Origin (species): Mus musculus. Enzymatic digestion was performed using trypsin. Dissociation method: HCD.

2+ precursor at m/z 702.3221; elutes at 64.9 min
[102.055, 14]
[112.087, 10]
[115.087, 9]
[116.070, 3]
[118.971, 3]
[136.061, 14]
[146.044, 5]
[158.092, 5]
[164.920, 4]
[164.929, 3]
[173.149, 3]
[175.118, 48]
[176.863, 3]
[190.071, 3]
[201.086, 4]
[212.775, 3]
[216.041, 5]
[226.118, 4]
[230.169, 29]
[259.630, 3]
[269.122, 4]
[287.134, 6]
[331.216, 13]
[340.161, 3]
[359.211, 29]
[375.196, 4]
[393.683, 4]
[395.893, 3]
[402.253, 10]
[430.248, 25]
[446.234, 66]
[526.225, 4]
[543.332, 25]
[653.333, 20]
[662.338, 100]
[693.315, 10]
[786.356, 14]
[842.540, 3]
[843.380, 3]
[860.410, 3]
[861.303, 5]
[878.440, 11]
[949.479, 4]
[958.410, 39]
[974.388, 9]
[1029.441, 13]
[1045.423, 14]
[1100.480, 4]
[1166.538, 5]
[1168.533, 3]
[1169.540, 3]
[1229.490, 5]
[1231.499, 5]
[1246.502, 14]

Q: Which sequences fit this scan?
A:
  (tmt)-EALY(ph)GDAAER	99%

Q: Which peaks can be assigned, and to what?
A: 175.118 = y1, 375.196 = y3, 446.234 = y4, 861.303 = y7, 974.388 = y8, 1045.423 = y9, 359.211 = b1, 430.248 = b2, 543.332 = b3, 786.356 = b4, 843.380 = b5, 958.410 = b6, 1029.441 = b7, 1100.480 = b8, 158.092 = y1-NH3, 287.134 = y2-NH3, 331.216 = a1, 402.253 = a2, 653.333 = precursor-H3PO4^2, 693.315 = precursor-H2O^2, 201.086 = internal-AE, 102.055 = Imm-E, 112.087 = Imm-R-NH3, 216.041 = Imm-Y(ph), 230.169 = tag ion

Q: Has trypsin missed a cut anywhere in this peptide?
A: No missed cleavages.

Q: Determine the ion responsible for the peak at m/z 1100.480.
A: Peak at m/z 1100.480, assigned b8: the first 8 residues (EALYGDAA), charge 1+.

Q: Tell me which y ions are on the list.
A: y1, y3, y4, y7, y8 and y9.

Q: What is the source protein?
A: Voltage-dependent P/Q-type calcium channel subunit alpha-1A (Cacna1a, P97445), residues 794 to 803.